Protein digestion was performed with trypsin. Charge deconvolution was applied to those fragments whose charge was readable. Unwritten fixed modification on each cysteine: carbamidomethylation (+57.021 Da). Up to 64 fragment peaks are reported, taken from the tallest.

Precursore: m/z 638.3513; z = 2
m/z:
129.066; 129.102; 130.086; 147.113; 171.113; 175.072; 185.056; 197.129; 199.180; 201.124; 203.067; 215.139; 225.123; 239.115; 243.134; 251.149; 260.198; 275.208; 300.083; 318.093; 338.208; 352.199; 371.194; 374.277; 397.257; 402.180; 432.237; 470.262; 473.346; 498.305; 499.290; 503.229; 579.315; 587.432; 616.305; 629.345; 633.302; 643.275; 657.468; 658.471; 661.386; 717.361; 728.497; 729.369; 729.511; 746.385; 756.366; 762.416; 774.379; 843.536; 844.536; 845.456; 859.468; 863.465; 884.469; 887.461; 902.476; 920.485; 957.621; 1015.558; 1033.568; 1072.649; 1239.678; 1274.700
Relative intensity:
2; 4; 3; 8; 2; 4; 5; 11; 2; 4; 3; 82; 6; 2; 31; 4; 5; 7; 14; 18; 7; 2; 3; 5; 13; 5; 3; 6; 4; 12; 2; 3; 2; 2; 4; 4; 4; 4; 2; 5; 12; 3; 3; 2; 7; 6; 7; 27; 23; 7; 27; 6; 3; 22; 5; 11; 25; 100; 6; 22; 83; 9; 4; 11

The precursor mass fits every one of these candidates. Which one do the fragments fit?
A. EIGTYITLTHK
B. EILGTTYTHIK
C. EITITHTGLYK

Choose B, EILGTTYTHIK.

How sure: very strong
Marked peaks: 129.102 -> y(1)-H2O, 130.086 -> y(1)-NH3, 147.113 -> y(1), 171.113 -> internal-LG, 215.139 -> a(2), 225.123 -> b(2)-H2O, 239.115 -> internal-TH, 243.134 -> b(2), 251.149 -> internal-HI, 260.198 -> y(2), 338.208 -> b(3)-H2O, 352.199 -> internal-THI, 397.257 -> y(3), 402.180 -> internal-YTH, 432.237 -> y(7)²⁺, 498.305 -> y(4), 503.229 -> internal-TYTH, 629.345 -> precursor-H2O²⁺, 762.416 -> y(6), 845.456 -> y(7)-H2O, 863.465 -> y(7), 902.476 -> y(8)-H2O, 920.485 -> y(8), 1015.558 -> y(9)-H2O, 1033.568 -> y(9)